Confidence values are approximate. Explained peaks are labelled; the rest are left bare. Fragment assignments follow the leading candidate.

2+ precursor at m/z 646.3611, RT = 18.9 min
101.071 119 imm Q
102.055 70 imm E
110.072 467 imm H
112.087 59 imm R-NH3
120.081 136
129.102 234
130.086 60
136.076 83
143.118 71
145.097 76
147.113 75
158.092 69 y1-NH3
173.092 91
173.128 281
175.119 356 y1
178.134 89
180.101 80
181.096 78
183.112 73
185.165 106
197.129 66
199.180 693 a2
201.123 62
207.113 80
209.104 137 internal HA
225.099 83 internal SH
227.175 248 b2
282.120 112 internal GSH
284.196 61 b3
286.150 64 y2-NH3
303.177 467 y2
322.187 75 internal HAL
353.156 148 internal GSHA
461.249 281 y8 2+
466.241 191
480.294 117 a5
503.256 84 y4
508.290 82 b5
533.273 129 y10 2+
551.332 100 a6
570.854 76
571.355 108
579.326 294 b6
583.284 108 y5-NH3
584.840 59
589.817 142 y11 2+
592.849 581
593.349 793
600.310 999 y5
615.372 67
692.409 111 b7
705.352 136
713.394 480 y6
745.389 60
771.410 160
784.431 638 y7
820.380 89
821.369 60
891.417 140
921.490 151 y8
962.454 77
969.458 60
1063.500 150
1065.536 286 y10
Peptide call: LLGSHALPAEQR
Confidence: 99%
Modified residues: none; Theoretical neutral mass: 1290.7044 Da; Intensity explained: 61%; Bond coverage: 10 of 11; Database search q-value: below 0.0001; Protein's organism: Homo sapiens; Order not fixed by the main ion series: A9-E10

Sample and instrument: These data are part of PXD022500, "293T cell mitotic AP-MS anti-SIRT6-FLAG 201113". The sample derives from Homo sapiens. Conditions of this sample: strain: HEK293T; material: cells; treatment: paclitaxel (mitotic arrest); time: mitosis; medium: DMEM with 10% fetal bovine serum; extract: anti-FLAG immunoprecipitation, in-gel digest. The digestion used trypsin. Acquired on Q Exactive HF with HCD.